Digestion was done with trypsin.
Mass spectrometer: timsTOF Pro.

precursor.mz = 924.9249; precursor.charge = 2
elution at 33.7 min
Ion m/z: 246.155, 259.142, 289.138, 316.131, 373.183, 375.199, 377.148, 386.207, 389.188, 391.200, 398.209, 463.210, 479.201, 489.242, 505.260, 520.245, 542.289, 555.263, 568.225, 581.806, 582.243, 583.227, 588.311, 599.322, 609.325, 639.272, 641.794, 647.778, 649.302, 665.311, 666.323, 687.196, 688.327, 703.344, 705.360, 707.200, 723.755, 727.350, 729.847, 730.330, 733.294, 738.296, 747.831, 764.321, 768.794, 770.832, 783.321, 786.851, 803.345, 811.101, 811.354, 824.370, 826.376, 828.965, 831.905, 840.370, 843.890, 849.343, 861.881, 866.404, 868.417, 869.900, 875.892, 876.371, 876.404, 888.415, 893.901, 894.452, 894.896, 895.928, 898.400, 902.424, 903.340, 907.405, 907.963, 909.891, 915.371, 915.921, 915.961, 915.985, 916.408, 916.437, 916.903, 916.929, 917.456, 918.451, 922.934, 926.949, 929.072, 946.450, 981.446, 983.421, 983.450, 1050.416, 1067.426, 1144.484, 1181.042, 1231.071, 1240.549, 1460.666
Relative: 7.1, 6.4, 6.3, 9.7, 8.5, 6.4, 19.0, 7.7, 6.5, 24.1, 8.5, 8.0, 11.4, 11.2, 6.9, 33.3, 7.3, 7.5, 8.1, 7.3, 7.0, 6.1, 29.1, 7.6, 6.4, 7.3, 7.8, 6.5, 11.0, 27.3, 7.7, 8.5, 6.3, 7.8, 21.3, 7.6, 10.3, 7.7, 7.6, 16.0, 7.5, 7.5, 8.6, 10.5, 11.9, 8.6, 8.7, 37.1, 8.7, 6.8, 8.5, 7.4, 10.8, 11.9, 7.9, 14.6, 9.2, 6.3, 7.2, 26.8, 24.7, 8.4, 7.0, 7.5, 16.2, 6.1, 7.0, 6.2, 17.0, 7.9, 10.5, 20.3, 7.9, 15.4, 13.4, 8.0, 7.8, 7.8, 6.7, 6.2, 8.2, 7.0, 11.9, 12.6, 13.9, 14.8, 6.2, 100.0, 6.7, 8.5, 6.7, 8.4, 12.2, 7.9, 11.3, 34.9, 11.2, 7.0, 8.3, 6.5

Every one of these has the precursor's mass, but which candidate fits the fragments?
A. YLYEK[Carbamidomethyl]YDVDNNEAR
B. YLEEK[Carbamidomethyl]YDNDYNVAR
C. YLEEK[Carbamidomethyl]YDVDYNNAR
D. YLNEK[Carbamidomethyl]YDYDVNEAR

Option: D; peptide: YLNEK[Carbamidomethyl]YDYDVNEAR. A count of matched b and y ions gives 5 for A, 2 for B, 2 for C and 15 for D.

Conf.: strong
Assigned peaks:
| m/z | ion |
|---|---|
| 246.155 | y(2) |
| 259.142 | b(2)-H2O |
| 373.183 | b(3)-H2O |
| 375.199 | y(3) |
| 391.200 | b(3) |
| 489.242 | y(4) |
| 520.245 | b(4) |
| 588.311 | y(5) |
| 665.311 | y(10)^2 |
| 688.327 | b(5)-NH3 |
| 703.344 | y(6) |
| 705.360 | b(5) |
| 786.851 | y(12)^2 |
| 866.404 | y(7) |
| 868.417 | b(6) |
| 915.921 | prec-H2O^2 |
| 916.408 | prec-NH3^2 |
| 916.903 | prec-NH3^2 M+1 |
| 981.446 | y(8) |
| 983.450 | b(7) |
| 1144.484 | y(9) |